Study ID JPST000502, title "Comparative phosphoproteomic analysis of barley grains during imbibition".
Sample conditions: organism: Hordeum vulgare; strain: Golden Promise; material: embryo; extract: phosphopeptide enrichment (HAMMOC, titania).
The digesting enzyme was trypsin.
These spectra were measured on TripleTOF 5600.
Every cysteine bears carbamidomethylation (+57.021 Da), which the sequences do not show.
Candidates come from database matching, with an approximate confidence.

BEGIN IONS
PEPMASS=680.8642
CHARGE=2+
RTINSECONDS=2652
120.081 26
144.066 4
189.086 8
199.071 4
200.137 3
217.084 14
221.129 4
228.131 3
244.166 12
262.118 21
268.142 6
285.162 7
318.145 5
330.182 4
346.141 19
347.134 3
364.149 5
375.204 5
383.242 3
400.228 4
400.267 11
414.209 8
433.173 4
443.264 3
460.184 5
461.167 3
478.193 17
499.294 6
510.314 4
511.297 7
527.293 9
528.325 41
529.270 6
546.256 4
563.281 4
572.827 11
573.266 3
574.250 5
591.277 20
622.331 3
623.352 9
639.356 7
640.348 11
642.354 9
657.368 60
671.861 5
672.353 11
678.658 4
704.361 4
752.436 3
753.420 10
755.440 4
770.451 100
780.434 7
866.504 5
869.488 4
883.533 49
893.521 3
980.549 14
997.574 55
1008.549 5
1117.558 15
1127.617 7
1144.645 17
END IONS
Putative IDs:
1. DTFNLLEQRPK - 0.99
Modified residues: none; Matched intensity: 85%; Backbone bonds with an ion: 9 of 10; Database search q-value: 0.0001; Measured neutral mass: 1359.714 Da; Residues the ladder does not order: P10-K11
Peak identities: y6 at 770.451, y5 at 657.368, y8 at 997.574, y7 at 883.533, y4 at 528.325, imm. F at 120.081, FN internal at 262.118, b5 at 591.277, b3-H2O at 346.141, b4 at 478.193, y9 at 1144.645, b9 at 1117.558, y8-NH3 at 980.549, b2 at 217.084, y2 at 244.166, y3 at 400.267, y9^2 at 572.827, p-NH3^2 at 672.353, y6-NH3 at 753.420, y10^2 at 623.352, LEQR internal at 527.293, a2 at 189.086, EQR internal at 414.209, y5-H2O at 639.356, y9-NH3 at 1127.617, y4-NH3 at 511.297, y8^2 at 499.294, b5-NH3 at 574.250, b3 at 364.149, FNL internal at 375.204, p-H2O^2 at 671.861, b4-H2O at 460.184, y7-NH3 at 866.504, a5 at 563.281, y4-H2O at 510.314, b6 at 704.361, b2-H2O at 199.071, y3-NH3 at 383.242, b4-NH3 at 461.167, b5-H2O at 573.266, y6-H2O at 752.436